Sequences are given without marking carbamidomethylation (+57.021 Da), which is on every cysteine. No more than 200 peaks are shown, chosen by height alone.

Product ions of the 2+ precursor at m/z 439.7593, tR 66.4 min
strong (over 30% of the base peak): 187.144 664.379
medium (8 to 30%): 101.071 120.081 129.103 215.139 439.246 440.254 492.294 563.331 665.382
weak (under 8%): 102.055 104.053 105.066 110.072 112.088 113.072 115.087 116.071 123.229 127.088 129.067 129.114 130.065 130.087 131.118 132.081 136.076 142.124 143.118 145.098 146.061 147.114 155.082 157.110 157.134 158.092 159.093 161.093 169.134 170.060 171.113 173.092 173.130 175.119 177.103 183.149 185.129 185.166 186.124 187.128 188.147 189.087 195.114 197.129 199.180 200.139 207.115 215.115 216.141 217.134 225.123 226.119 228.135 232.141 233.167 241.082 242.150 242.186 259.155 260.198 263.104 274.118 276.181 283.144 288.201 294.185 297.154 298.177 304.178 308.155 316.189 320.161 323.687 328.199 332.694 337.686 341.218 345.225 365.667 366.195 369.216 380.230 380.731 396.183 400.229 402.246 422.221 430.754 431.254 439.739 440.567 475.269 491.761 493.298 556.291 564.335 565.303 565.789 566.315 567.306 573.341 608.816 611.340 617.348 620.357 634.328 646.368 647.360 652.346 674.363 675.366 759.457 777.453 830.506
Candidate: TLTAFLGR, probability 0.99
PTMs: none | Molecular formula: C40H67N11O11 | Calculated monoisotopic mass: 877.5022 Da | Precursor error: +2.2 ppm | Intensity explained: 67% | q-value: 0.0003 | Neutral mass: 877.504 Da | Termini: one end was not made by the enzyme | Order not shown by the fragments: T1-L2
Interpreted peaks:
imm R-NH3	112.088
imm F	120.081
imm R	129.114
internal LG-CO	143.118
internal TA-CO	145.098
internal TA-H2O	155.082
y1-H2O+	157.110
y1-NH3+	158.092
internal LG	171.113
internal TA	173.092
y1+	175.119
a2+	187.144
a2+ M+1	188.147
b2-H2O+	197.129
y2-NH3+	215.115
b2+	215.139
b2+ M+1	216.141
y2+	232.141
b3-H2O+	298.177
b3+	316.189
internal TAF	320.161
y6-H2O++	323.687
y3-NH3+	328.199
y6++	332.694
y3+	345.225
b4-H2O+	369.216
y7-H2O++	380.230
y7-H2O++ M+1	380.731
precursor-H2O++	430.754
precursor-H2O++ M+1	431.254
y4-NH3+	475.269
y4+	492.294
y4+ M+1	493.298
y5+	563.331
y5+ M+1	564.335
y6-H2O+	646.368
y6+	664.379
y6+ M+1	665.382
y7-H2O+	759.457

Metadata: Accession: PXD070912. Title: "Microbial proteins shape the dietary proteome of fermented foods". Sample details: material: tempeh; extract: SDS lysate, S-Trap tryptic peptides. The protease here was trypsin. Fragment spectra were generated by HCD and measured on Orbitrap Exploris 480.